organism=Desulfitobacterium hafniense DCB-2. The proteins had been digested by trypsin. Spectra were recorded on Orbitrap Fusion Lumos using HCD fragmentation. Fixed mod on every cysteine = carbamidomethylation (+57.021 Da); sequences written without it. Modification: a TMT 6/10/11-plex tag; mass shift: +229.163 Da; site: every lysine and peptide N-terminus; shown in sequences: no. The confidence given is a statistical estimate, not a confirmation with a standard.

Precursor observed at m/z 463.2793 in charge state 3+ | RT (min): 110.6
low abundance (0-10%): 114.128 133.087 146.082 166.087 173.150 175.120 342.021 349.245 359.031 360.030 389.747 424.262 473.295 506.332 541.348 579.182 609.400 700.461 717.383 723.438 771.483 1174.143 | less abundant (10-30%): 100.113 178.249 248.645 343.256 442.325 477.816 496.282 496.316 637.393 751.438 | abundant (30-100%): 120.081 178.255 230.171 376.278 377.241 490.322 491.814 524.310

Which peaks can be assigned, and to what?
y1 +K 376.278, y2 +N 490.322, b1 +F 377.241, b2 +F 524.310, b3 +L 637.393, b4 +N 751.438, y2-NH3 473.295, a1 349.245, a2 496.316, a3 609.400, a4 723.438, Imm-F 120.081, tag ion 230.171

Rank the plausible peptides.
FFLNFNK (secure)